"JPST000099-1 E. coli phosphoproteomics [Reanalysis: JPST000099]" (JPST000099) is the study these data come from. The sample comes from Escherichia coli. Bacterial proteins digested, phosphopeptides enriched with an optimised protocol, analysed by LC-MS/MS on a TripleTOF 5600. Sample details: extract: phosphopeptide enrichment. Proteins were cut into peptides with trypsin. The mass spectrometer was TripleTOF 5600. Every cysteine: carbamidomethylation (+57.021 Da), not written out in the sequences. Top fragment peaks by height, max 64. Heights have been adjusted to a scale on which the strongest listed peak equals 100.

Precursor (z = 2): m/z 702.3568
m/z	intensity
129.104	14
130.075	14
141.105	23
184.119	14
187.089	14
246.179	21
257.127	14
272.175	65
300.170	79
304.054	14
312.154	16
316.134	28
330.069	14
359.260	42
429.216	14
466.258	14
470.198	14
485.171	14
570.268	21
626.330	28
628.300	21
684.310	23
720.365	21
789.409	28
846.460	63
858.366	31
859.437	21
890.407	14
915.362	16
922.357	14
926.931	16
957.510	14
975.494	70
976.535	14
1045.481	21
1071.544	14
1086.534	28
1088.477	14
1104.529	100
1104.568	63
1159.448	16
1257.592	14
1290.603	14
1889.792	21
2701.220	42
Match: IWEEGSDEVLVK, 99%
Calculated monoisotopic mass: 1402.6980 Da
Intensity explained: 45%
Cleavages seen: 7 of 11
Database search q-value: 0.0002
Species: Escherichia coli
Precursor neutral mass: 1402.699 Da
Residues the ladder does not order: G5-V9
Marked peaks: 1104.529 is y10, 300.170 is b2, 975.494 is y9, 272.175 is a2, 846.460 is y8, 359.260 is y3, 1086.534 is y10-H2O, 684.310 is b6-H2O, 246.179 is y2, 429.216 is b3, 1257.592 is b11, 1290.603 is y11